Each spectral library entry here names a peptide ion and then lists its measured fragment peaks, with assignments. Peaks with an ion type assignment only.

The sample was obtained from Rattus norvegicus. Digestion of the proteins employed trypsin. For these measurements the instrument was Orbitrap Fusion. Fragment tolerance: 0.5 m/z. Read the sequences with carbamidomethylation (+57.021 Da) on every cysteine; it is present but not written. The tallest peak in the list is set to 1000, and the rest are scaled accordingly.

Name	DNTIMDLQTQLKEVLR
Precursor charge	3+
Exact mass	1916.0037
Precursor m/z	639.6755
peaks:
[175.18, 387] (y1)
[212.10, 233] (b2-18)
[213.11, 329] (b2-17)
[230.10, 452] (b2)
[313.16, 374] (b3-18)
[331.14, 420] (b3)
[387.16, 191] (y3)
[516.32, 389] (y4)
[644.48, 528] (y5)
[737.45, 261] (y12(2+))
[757.54, 374] (y6)
[885.62, 274] (y7)
[986.58, 1000] (y8)
[987.54, 394] (y8 13C)
[1114.70, 212] (y9)
[1342.72, 204] (y11)
Probability correct: 0.99

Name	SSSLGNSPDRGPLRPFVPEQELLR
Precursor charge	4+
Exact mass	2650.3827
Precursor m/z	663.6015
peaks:
[147.12, 167] (a2)
[157.07, 111] (b2-18 or y1-18)
[175.09, 268] (y1 or b2)
[244.13, 113] (b3-18)
[401.32, 43] (y3)
[442.89, 47] (y7(2+))
[603.40, 313] (y15(3+))
[658.43, 58] (y5)
[741.16, 98] (y19(3+))
[760.12, 1000] (y20(3+))
[797.62, 327] (y13(2+) or y21(3+))
[826.31, 260] (y14(2+) or b16-18(2+))
[855.81, 145] (y23(3+))
[884.56, 150] (y7)
[885.55, 87] (y7 13C)
[983.72, 44] (y8)
[1227.73, 85] (y10)
Probability correct: 0.99

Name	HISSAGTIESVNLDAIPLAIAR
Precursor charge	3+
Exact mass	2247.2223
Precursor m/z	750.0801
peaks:
[157.12, 200] (y1-18)
[175.11, 409] (y1)
[223.10, 461] (a2)
[233.13, 264] (b2-18)
[246.21, 144] (y2)
[251.09, 315] (b2)
[320.78, 151] (y6(2+))
[359.25, 146] (y3)
[430.24, 201] (y4)
[496.33, 203] (b5)
[543.29, 144] (y5)
[553.20, 165] (b6)
[633.44, 165] (y12(2+))
[636.33, 354] (b7-18)
[637.36, 149] (b7-18 13C)
[640.42, 1000] (y6)
[641.49, 496] (y6 13C)
[654.32, 487] (b7)
[753.49, 258] (y7)
[767.41, 214] (b8)
[824.51, 455] (y8)
[825.47, 148] (y8 13C)
[939.66, 733] (y9)
[940.71, 515] (y9 13C)
[983.48, 178] (b10)
[1052.61, 239] (y10)
[1053.75, 158] (y10 13C)
[1166.78, 333] (y11)
[1167.71, 281] (y11 13C)
Probability correct: 0.99

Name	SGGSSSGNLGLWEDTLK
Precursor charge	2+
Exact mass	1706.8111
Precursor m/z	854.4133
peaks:
[147.09, 848] (y1)
[159.17, 630] (immonium W)
[202.10, 637] (b3)
[260.14, 339] (y2)
[348.13, 471] (a5)
[361.20, 378] (y3)
[476.24, 473] (y4)
[605.21, 406] (y5)
[791.36, 525] (y6)
[961.57, 1000] (y8)
[962.57, 698] (y8 13C)
[1074.68, 589] (y9)
Probability correct: 0.99

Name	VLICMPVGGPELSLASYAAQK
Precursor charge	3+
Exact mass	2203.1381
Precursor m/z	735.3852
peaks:
[129.15, 262] (y1-18)
[130.12, 270] (y1-17)
[136.12, 352] (immonium Y)
[147.15, 348] (y1)
[185.17, 618] (a2)
[213.12, 662] (b2)
[257.16, 314] (y2-18)
[275.20, 321] (y2)
[326.25, 292] (b3)
[346.24, 668] (y3)
[417.20, 597] (y4)
[486.37, 198] (b4)
[526.32, 235] (y10(2+))
[580.25, 224] (y5)
[617.38, 331] (b5)
[667.35, 809] (y6)
[738.38, 1000] (y7)
[739.39, 407] (y7 13C)
[851.47, 334] (y8)
[927.54, 299] (b9)
[928.56, 218] (b9 13C)
[938.54, 666] (y9)
[939.54, 252] (y9 13C)
Probability correct: 0.99